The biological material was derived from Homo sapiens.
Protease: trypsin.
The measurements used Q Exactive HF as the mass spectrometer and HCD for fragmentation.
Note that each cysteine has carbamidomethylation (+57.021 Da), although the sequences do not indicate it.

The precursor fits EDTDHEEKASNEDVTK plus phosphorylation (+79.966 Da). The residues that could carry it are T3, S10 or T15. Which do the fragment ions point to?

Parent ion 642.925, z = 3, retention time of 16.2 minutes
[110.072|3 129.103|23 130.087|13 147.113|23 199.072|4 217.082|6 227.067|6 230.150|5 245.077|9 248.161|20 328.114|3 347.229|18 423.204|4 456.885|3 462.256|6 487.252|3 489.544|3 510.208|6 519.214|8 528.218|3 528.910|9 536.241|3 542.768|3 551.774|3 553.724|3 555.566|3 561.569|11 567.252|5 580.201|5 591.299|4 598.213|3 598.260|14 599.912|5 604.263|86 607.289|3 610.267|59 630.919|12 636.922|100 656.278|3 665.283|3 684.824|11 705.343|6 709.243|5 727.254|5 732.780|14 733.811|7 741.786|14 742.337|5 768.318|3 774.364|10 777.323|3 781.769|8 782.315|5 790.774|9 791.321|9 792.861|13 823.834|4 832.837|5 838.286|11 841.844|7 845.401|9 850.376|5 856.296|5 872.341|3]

Site: S10. Peptide: EDTDHEEKAS[Phospho]NEDVTK. Agreement with y2 at 248.161, y3 at 347.229 and b13^2 at 790.774 is found for S10 but not for T15. For b6 at 727.254, y12^2 at 733.811 and b7 at 856.296, S10 gives a match and placement on T3 gives none.

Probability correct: 99%
Peak annotations: Imm-H at 110.072; y1-H2O at 129.103; y1-NH3 at 130.087; y1 at 147.113; a2 at 217.082; b2-H2O at 227.067; y2-H2O at 230.150; b2 at 245.077; y2 at 248.161; b3-H2O at 328.114; y3 at 347.229; y8-H3PO4^2 at 423.204; y4 at 462.256; y9-H3PO4^2 at 487.252; b9-H2O^2 at 519.214; b9^2 at 528.218; y9^2 at 536.241; y10-H3PO4^2 at 551.774; y14^3 at 561.569; b5-H2O at 580.201; y5 at 591.299; b5 at 598.213; y15^3 at 599.912; p-H3PO4^3 at 610.267; p-H2O^3 at 636.922; y11-H2O^2 at 656.278; y11^2 at 665.283; y12-H3PO4^2 at 684.824; y6 at 705.343; b6-H2O at 709.243; b6 at 727.254; y12^2 at 733.811; b13-H3PO4^2 at 741.786; y13-H3PO4^2 at 742.337; y7-H3PO4 at 774.364; b13-H2O^2 at 781.769; y13-H2O^2 at 782.315; b13^2 at 790.774; y13^2 at 791.321; y14-H3PO4^2 at 792.861; y14-H2O^2 at 832.837; b7-H2O at 838.286; y14^2 at 841.844; y8-H3PO4 at 845.401; y15-H3PO4^2 at 850.376; b7 at 856.296; y7 at 872.341